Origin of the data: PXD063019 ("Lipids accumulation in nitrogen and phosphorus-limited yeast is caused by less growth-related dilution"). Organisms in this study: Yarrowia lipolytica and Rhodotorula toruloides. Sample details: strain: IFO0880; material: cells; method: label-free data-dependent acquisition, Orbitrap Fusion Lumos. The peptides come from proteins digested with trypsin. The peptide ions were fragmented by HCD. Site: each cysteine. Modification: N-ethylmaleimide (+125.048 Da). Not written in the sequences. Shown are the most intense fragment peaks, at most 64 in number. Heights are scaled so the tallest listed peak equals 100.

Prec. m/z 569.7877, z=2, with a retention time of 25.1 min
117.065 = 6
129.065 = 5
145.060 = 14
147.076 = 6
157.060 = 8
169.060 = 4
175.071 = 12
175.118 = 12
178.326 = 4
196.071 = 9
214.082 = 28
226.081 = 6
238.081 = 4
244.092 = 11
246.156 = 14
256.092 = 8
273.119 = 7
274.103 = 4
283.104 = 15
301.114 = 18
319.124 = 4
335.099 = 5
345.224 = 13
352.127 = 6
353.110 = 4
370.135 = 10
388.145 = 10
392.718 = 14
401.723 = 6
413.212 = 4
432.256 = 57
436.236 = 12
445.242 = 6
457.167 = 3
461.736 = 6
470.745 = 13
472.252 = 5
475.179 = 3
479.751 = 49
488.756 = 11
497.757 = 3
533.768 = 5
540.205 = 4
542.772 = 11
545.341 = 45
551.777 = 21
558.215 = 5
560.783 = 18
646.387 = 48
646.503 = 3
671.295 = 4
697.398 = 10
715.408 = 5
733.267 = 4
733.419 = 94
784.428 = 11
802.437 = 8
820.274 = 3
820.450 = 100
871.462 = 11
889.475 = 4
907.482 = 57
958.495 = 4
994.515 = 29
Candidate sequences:
* GSSSSSTLSVAR: 99%
PTMs: none | Formula: C44H79N15O20 | Mass error: -1.5 ppm | Explained intensity: 68% | Bonds covered: 10 of 11 | Neutral mass: 1137.561 Da | Residues whose order the peaks leave open: G1-S2
Peaks accounted for:
y_1	175.118
y_2	246.156
y_3	345.224
y_4	432.256
y_5	545.341
y_6	646.387
y_7	733.419
y_8	820.450
y_9	907.482
y_10	994.515
y_10++	497.757
b_2	145.060
b_4	319.124
y_7-H2O	715.408
y_8-H2O	802.437
y_8-H2O++	401.723
y_9-H2O	889.475
y_9-H2O++	445.242
y_10-H2O++	488.756
b_3-H2O	214.082
b_4-H2O	301.114
b_5-H2O	388.145
b_6-H2O	475.179
a_2	117.065
precursor-H2O++	560.783
internal SS-CO	147.076
internal SS-H2O	157.060
internal SS	175.071